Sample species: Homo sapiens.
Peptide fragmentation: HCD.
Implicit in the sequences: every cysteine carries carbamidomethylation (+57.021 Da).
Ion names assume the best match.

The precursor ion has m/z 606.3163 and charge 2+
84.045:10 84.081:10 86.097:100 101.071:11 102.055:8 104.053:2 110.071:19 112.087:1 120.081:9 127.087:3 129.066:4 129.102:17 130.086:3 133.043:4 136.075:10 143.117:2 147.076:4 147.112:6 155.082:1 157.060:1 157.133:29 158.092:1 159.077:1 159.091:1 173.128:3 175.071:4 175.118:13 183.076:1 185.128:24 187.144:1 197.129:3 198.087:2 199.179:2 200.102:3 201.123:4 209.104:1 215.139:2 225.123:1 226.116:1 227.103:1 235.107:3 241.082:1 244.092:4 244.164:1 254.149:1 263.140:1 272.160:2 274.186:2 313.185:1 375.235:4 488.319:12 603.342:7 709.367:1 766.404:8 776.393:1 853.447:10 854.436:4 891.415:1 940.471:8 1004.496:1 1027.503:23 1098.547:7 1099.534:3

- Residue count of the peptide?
  Residues: 11.

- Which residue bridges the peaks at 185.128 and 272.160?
  A difference of 87.032 is observed; it matches serine (S), residue mass 87.032.

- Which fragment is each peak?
  y1 +R 175.12
y2 +V 274.19
y3 +T 375.24
y4 +L 488.32
y5 +D 603.34
y6 +Y 766.40
y7 +S 853.45
y8 +S 940.47
y9 +S 1027.50
y10 +A 1098.55
b2 +LA 185.13
b3 +S 272.16
y1-NH3 158.09
b3-H2O 254.15
a2 157.13
a3 244.16
internal SS-CO 147.08
internal SS-H2O 157.06
internal AS 159.08
internal TV-CO 173.13
internal SS 175.07
internal LT-CO 187.14
internal LT-H2O 197.13
internal TV 201.12
internal LT 215.14
imm L/I 86.10
imm R-NH3 112.09
imm Y 136.08

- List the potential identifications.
  * LASSSYDLTVR - 99%

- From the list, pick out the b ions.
  b2 and b3.

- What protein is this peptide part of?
  Coronin-7 (CORO7, P57737), residues 610 to 620.

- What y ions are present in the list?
  y1, y2, y3, y4, y5, y6, y7, y8, y9 and y10.

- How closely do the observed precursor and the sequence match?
  The error is -1.1 ppm relative to the theoretical m/z of 606.3170.